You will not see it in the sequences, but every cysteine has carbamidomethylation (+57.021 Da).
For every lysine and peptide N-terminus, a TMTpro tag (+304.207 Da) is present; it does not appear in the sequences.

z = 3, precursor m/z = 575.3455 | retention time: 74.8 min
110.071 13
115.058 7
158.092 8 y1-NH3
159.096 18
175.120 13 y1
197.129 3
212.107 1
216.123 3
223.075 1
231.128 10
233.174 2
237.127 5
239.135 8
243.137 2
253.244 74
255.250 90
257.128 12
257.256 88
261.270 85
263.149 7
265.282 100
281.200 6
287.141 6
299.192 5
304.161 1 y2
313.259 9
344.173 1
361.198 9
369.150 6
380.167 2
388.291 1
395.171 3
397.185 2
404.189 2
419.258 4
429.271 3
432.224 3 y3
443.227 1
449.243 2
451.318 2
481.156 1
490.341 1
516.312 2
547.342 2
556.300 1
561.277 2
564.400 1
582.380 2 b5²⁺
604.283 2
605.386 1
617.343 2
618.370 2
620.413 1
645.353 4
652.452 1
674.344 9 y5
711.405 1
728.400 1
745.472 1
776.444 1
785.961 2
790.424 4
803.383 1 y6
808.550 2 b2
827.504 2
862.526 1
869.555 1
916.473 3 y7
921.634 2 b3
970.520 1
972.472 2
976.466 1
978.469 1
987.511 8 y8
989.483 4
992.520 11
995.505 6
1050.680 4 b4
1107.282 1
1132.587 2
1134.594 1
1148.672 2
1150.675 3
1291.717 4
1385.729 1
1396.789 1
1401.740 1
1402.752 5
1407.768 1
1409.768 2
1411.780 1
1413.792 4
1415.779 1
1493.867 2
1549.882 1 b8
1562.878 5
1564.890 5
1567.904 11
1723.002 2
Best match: KALELEQER (fairly high, 90%)
Modified residues: only the fixed ones | Elemental formula: C63[13C]14H132N16[15N]4O23 | Calculated monoisotopic mass: 1723.0125 Da | Error: +1.2 ppm | Bond coverage: 8 of 8 | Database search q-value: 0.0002 | Neutral mass: 1723.015 Da | Stretches of unproven order: none

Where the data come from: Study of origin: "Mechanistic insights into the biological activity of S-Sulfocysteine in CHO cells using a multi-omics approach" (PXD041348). The sample comes from Cricetulus griseus. Proteins were cut into peptides with trypsin. MS/MS acquired on timsTOF Pro.